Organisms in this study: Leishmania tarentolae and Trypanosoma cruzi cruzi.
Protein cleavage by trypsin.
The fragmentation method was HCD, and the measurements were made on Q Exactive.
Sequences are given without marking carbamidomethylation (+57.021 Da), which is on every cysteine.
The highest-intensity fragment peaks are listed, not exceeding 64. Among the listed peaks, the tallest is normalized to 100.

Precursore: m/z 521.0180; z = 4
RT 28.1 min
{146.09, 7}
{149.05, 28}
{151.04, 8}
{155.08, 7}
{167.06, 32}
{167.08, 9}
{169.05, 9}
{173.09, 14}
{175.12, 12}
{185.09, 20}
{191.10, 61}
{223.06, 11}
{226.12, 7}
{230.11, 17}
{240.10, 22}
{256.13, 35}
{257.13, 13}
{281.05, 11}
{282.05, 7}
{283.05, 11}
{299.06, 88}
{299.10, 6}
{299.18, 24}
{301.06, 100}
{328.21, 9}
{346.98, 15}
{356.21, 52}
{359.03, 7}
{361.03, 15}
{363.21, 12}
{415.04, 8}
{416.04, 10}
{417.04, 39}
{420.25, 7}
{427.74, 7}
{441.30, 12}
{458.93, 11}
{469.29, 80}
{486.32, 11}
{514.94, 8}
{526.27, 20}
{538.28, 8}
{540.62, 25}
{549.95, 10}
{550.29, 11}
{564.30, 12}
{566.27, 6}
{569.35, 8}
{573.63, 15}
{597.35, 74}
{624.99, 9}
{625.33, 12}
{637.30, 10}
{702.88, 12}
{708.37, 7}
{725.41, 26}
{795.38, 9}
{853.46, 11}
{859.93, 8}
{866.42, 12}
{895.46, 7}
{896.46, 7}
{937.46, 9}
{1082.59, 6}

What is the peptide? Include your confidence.
1. RQALQQQTQKGHDGAAATTA (prob. 99%)

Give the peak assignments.
y2-H2O = 173.09 | y2 = 191.10 | b5²⁺ = 299.18 | a3 = 328.21 | b3 = 356.21 | b6²⁺ = 363.21 | a4 = 441.30 | b4 = 469.29 | b14³⁺ = 526.27 | b15³⁺ = 549.95 | b15³⁺ isotope = 550.29 | a5 = 569.35 | b16³⁺ = 573.63 | b5 = 597.35 | b12²⁺ = 702.88 | b6 = 725.41 | b7 = 853.46 | b17²⁺ = 895.46 | b18-NH3²⁺ = 937.46 | b9 = 1082.59

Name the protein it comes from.
Ribosomal protein L30 ferredoxin-like fold domain-containing protein (LtaPh_0408300, A0A640K8G1, Leishmania tarentolae), residues 272 to 291.

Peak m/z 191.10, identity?
The ion y2 gives the peak at m/z 191.10; it corresponds to the last 2 residues (TA), charge 1+.

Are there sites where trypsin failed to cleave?
Missed sites: 2, after R1 and K10.